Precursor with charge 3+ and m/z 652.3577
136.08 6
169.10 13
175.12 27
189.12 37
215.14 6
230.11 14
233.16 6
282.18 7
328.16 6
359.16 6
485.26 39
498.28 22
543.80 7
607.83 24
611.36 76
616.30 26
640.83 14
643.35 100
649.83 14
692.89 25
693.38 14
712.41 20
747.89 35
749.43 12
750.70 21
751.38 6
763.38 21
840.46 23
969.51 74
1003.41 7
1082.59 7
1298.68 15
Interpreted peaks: y2 at 189.12; b5 at 498.28; b6 at 611.36; b7 at 712.41; b8 at 840.46; b9 at 969.51; b9 2+ at 485.26; b10 at 1082.59; b12 at 1298.68; b12 2+ at 649.83; b12-H2O 2+ at 640.83; internal IT at 215.14; internal TQ at 230.11; internal TQE at 359.16
Peptide: ARQAAITQEISEIVGGAAAV, 90%
Monoisotopic mass: 1954.0484 Da; Bond coverage: 8 of 19; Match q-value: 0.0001; Protein match: ATP synthase gamma chain (atpG, Q88BX3); Protein positions: 267-286; Species: Pseudomonas putida; Order not shown by the fragments: A1-A5, S11-E12, I13-A18, A19-V20

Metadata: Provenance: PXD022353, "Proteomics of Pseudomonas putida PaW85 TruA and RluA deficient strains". The sample derives from Pseudomonas putida KT2440. Recorded for this sample: strain: PaW85 (KT2440 isogenic); material: whole cells; genotype: truA deletion; medium: M9 glucose + casamino acids; time: mid-log phase. The peptides come from proteins digested with trypsin. Acquisition was done on LTQ Orbitrap XL.